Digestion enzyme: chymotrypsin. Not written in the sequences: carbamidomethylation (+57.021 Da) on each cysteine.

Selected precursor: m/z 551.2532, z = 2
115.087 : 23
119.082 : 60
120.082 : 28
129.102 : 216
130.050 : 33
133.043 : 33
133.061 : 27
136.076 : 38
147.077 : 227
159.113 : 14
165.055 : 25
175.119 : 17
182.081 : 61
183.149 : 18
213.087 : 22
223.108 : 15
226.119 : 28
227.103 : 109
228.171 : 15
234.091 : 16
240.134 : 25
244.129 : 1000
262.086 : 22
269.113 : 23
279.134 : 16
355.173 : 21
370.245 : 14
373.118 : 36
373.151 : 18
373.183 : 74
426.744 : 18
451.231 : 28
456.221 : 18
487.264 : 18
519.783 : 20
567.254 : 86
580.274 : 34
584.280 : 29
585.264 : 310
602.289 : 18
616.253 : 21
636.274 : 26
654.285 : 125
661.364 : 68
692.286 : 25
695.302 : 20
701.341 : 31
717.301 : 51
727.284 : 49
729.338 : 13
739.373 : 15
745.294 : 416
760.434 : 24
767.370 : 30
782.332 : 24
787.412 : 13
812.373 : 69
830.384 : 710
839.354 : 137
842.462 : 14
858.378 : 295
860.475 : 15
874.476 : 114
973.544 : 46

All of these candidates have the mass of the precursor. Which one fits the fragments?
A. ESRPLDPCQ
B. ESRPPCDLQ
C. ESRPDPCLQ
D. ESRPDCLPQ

D (ESRPDCLPQ). b and y ions matched in the spectrum: 3 for A, 3 for B, 4 for C and 7 for D.

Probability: 99%
Fragment ions: y1 +Q 147.077 | y2 +P 244.129 | b3 +ESR 373.183 | b5 +PD 585.264 | b6 +C 745.294 | b6++ 373.151 | b7 +L 858.378 | y1-NH3 130.050 | y2-H2O 226.119 | y2-NH3 227.103 | b3-H2O 355.173 | b5-H2O 567.254 | b6-H2O 727.284 | a6 717.301 | a7 830.384 | internal PD 213.087 | internal PDC 373.118 | internal SRPD 456.221 | immonium C(cam) 133.043